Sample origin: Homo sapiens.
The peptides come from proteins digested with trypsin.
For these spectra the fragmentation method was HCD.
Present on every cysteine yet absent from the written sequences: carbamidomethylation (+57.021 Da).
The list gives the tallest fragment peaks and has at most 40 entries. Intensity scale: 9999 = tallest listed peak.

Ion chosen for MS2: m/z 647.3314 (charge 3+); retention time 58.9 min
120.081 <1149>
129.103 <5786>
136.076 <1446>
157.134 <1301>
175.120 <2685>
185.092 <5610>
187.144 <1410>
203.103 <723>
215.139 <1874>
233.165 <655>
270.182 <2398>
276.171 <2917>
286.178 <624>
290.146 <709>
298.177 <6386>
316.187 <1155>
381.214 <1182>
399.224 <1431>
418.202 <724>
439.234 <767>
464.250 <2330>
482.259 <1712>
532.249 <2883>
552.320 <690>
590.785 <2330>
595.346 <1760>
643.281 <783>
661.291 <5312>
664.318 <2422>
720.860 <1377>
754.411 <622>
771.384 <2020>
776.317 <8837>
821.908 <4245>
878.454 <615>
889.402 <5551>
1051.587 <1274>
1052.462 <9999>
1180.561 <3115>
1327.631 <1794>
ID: (ac)-AALTTLFKYIDENQDR
P(correct): 0.99
Alternatives: n/a
Modified residues: acetylation on the N-terminus | Calculated monoisotopic mass: 1938.9687 Da | Precursor mass error: +1.9 ppm | Intensity explained: 89% | Backbone bonds with an ion: 14 of 15 | Protein match: Cytosolic non-specific dipeptidase (CNDP2, Q96KP4) | Protein positions: 2-17 | Precursor neutral mass: 1938.972 Da
Identified fragments: F immonium at 120.081, Y immonium at 136.076, y1 at 175.120, b2 at 185.092, LT-CO internal at 187.144, TT internal at 203.103, LT internal at 215.139, a3 at 270.182, FK internal at 276.171, ALT internal at 286.178, y2 at 290.146, b3 at 298.177, LTT internal at 316.187, b4-H2O at 381.214, b4 at 399.224, y3 at 418.202, FKY internal at 439.234, b5-H2O at 482.259, y4 at 532.249, LFKY internal at 552.320, y9++ at 590.785, b6-H2O at 595.346, y5-H2O at 643.281, y5 at 661.291, y10++ at 664.318, y11++ at 720.860, y12++ at 771.384, y6 at 776.317, y13++ at 821.908, y14++ at 878.454, y7 at 889.402, b9 at 1051.587, y8 at 1052.462, y9 at 1180.561, y10 at 1327.631